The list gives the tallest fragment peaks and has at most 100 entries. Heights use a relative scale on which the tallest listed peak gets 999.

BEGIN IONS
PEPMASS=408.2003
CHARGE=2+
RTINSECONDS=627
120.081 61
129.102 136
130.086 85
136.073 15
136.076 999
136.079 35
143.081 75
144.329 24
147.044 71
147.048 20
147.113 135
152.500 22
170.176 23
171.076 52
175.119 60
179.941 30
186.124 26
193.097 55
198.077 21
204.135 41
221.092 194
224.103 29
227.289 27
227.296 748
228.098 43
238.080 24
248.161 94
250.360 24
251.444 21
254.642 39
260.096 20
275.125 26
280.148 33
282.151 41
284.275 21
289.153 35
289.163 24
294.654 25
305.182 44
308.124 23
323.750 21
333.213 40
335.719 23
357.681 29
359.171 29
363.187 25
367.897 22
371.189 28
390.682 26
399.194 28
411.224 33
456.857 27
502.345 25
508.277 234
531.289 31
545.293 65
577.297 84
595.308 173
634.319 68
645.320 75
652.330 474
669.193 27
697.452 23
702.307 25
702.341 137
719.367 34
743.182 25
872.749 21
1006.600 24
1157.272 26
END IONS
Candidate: YGSPYTK (confidence 0.99)
Modifications: none
Chemical formula: C38H54N8O12
Precursor error: -0.1 ppm
Backbone bonds with an ion: 6 of 6
From protein: Growth arrest-specific protein 6 (GAS6, Q14393)
Residues whose order the peaks leave open: none
Identified fragments:
  129.102 y1-H2O
  130.086 y1-NH3
  136.076 Imm-Y
  147.113 y1
  193.097 a2
  221.092 b2
  248.161 y2
  254.642 y4++
  289.153 y5-H2O++
  308.124 b3
  399.194 parent-H2O++
  411.224 y3
  508.277 y4
  577.297 y5-H2O
  595.308 y5
  634.319 y6-H2O
  652.330 y6

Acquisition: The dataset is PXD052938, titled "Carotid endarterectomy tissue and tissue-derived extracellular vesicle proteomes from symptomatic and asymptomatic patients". Sampled organism(s): Homo sapiens. Tissue was pulverised and extracted in RIPA buffer. EVs were isolated by collagenase digestion, size exclusion chromatography and density gradient ultracentrifugation. Digestion used the PreOmics iST kit (Lys-C/trypsin). Label-free LC-MS/MS was run on an Orbitrap Exploris 480. Proteolysis was carried out with trypsin. Which instrument and fragmentation? Orbitrap Exploris 480 and HCD.